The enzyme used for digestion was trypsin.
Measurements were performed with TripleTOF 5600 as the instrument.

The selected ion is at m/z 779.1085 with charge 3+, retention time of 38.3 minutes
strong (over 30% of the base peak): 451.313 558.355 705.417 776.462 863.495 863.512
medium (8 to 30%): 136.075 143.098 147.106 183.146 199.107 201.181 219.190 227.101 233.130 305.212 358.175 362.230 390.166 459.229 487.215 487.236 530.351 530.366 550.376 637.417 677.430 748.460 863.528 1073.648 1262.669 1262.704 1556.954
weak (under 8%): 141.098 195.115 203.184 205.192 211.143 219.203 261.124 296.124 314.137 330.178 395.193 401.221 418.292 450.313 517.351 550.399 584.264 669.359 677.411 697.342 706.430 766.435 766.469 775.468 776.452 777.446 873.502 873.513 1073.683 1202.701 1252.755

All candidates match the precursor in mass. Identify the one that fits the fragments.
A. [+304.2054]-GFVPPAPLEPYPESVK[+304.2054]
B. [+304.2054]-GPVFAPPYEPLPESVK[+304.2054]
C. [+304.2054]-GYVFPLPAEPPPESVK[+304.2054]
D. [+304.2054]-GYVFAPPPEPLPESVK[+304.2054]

B, [+304.2054]-GPVFAPPYEPLPESVK[+304.2054].

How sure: 99%
Annotated peaks:
ion	m/z
Y immonium	136.075
int. EP-CO	199.107
int. PL	211.143
int. EP	227.101
int. PY-CO	233.130
int. PY	261.124
int. PES-H2O	296.124
cleaved tag	305.212
int. PES	314.137
int. PPY	358.175
b(1)	362.230
int. PYE	390.166
y(1)	451.313
int. PPYE	487.215
a(3)	530.366
y(2)	550.376
b(3)	558.355
y(3)	637.417
a(4)	677.430
b(4)	705.417
y(4)-H2O	748.460
y(4)	766.469
b(5)	776.462
y(5)	863.512
b(6)	873.513
y(7)	1073.648
y(8)	1202.701
b(9)	1262.669